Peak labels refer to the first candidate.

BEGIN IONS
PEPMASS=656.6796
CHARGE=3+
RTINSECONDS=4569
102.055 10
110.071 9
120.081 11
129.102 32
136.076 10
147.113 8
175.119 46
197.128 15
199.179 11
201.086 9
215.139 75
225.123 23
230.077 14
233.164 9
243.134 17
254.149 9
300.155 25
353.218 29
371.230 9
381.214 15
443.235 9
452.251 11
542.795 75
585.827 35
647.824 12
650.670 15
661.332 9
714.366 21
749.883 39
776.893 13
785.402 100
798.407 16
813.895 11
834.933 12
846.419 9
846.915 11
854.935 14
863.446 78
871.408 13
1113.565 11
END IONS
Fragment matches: 175.119: y1 +R, 542.795: y8++, 714.366: y11++ +DID, 749.883: y12++ +A, 785.402: y13++ +A, 834.933: y14++ +V, 863.446: y15++ +G, 243.134: b2 +EL, 300.155: b3 +G, 443.235: y3-NH3, 776.893: y13-NH3++, 854.935: y15-NH3++, 225.123: b2-H2O, 381.214: b4-H2O, 452.251: b5-H2O, 102.055: a1, 215.139: a2, 650.670: prec-H2O+++
Candidates:
- ELGVAADIDPEREIERR - 90%
Modifications: none | Chemical formula: C82H138N26O30 | Intensity explained: 67%

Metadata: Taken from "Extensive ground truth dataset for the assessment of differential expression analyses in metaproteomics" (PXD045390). Digestion was done with trypsin. Instrument used: Orbitrap Exploris 480. Fragmentation used: HCD.